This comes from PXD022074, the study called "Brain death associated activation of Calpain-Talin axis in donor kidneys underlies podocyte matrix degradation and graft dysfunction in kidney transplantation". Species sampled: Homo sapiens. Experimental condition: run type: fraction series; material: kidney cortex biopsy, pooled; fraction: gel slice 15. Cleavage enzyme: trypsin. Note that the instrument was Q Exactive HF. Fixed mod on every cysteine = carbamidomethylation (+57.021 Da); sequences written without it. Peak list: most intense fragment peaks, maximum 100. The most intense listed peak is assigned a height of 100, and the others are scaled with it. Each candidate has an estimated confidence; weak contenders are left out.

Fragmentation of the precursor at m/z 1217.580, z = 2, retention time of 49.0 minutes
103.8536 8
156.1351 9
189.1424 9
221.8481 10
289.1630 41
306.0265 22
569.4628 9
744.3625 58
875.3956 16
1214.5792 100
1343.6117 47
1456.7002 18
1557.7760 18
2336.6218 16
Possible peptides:
- VCKDM(ox)NLTLEPEIMPAATDNR (highly likely)
PTMs: oxidation on M5
Share of listed intensity explained: 78%
Organism: Homo sapiens
Order taken from the database: V1-L7, P11-I13, P15-D19, N20-R21
Fragment ions:
| m/z | ion |
|---|---|
| 289.1630 | y2 |
| 744.3625 | y7 |
| 875.3956 | y8 |
| 1214.5792 | y11 |
| 1343.6117 | y12 |
| 1456.7002 | y13 |
| 1557.7760 | y14 |